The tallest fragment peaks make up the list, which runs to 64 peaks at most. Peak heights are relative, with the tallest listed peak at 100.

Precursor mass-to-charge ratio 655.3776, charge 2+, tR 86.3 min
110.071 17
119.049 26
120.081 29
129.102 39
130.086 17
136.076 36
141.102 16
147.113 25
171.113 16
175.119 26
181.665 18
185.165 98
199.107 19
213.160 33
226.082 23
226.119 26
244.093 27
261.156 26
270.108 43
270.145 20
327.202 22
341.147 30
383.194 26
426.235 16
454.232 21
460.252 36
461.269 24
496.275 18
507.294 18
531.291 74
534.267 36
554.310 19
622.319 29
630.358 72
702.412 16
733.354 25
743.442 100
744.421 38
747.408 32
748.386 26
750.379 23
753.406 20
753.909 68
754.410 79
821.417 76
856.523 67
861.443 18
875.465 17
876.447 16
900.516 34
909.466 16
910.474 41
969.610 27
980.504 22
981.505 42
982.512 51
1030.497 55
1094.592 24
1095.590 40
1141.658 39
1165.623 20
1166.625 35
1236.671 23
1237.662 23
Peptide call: APGDLLLVAPTSR (prob. 0.99)
Chemical formula: C58H100N16O18
Error: +0.4 ppm
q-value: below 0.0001
Protein's organism: Mycobacterium tuberculosis
Order not fixed by the main ion series: A1-P2, P10-S12
Peak assignments: [(175.12, "y1 +R"), (460.25, "y4 +PTS"), (531.29, "y5 +A"), (630.36, "y6 +V"), (743.44, "y7 +L"), (856.52, "y8 +L"), (969.61, "y9 +L"), (1141.66, "y11 +GD"), (226.12, "b3 +APG"), (341.15, "b4 +D"), (454.23, "b5 +L"), (141.10, "a2"), (426.24, "a5"), (270.11, "internal PGD"), (270.15, "internal APT"), (383.19, "internal PGDL"), (496.28, "internal PGDLL")]
Probably mixed in: IVNEPTAAALAYGLDKGEK [z=3] - y1 147.11, b2 213.16, b3 327.20, y4 461.27, y8 909.47, y9 980.50

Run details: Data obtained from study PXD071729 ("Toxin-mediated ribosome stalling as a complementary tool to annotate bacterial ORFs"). The sample was prepared from Mycobacterium tuberculosis H37Rv. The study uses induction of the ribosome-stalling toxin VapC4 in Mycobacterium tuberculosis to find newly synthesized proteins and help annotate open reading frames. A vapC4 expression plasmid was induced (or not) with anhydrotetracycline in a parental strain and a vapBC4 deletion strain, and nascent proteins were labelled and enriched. Protease for the digest: trypsin. MS instrument: Orbitrap Eclipse.